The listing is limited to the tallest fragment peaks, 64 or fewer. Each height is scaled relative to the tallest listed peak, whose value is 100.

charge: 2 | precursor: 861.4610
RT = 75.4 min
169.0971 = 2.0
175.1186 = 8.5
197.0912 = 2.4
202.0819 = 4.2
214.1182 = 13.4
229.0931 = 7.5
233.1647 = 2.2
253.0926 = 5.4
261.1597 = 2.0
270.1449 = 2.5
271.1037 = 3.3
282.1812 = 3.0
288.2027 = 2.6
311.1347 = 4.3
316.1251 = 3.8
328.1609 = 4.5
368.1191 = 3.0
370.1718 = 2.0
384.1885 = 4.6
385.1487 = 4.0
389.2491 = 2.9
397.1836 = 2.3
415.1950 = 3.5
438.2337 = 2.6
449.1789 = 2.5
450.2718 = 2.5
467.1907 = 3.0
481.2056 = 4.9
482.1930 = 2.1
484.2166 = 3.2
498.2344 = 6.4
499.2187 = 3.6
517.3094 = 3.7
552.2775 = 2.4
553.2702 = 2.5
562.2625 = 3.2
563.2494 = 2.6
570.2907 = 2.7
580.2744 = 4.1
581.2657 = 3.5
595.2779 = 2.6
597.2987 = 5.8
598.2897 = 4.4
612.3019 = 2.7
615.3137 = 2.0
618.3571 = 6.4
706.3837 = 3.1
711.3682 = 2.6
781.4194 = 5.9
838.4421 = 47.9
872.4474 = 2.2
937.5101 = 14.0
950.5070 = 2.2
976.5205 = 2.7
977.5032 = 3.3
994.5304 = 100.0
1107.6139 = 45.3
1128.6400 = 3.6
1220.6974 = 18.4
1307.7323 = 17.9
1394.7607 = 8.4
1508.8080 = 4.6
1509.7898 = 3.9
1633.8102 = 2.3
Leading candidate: VNNSSLIGVGYTQTLR
Match probability: 90%
Modified residues: none
Chemical formula: C74H124N22O25
Theoretical neutral mass: 1720.9108 Da
Error: -1.9 ppm
Matched intensity: 76%
Bonds covered: 14 of 15
Observed mass: 1720.907 Da
Stretches of unproven order: V1-N2
Fragment annotation: y9 at 994.5304, y7 at 838.4421, y10 at 1107.6139, y11 at 1220.6974, y12 at 1307.7323, y8 at 937.5101, b2 at 214.1182, y1 at 175.1186, y13 at 1394.7607, NN internal at 229.0931, y5 at 618.3571, y6 at 781.4194, b6-H2O at 597.2987, y14 at 1508.8080, b3 at 328.1609, b3-NH3 at 311.1347, NS internal at 202.0819, NNS internal at 316.1251, y4 at 517.3094, b4 at 415.1950, y9-NH3 at 977.5032, b5-H2O at 484.2166, y3 at 389.2491, y9-H2O at 976.5205, y2 at 288.2027, b7-NH3 at 711.3682, b2-NH3 at 197.0912, b4-H2O at 397.1836, b6 at 615.3137

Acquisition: The sample is from Homo sapiens. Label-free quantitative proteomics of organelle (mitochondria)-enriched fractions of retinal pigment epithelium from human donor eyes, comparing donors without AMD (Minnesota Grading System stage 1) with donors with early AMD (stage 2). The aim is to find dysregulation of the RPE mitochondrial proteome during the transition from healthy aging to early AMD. RPE pellets freeze/thawed, differential centrifugation to organelle-enriched fraction; surfactant cocktail extraction, precipitation, on-pellet tryptic digestion; nano-LC (65 cm C18, 180 min) Orbitrap Fusion Lumos DDA, HCD, 240k MS1 (IonStar label-free). Enzyme: trypsin. Spectra were acquired on Orbitrap Fusion Lumos.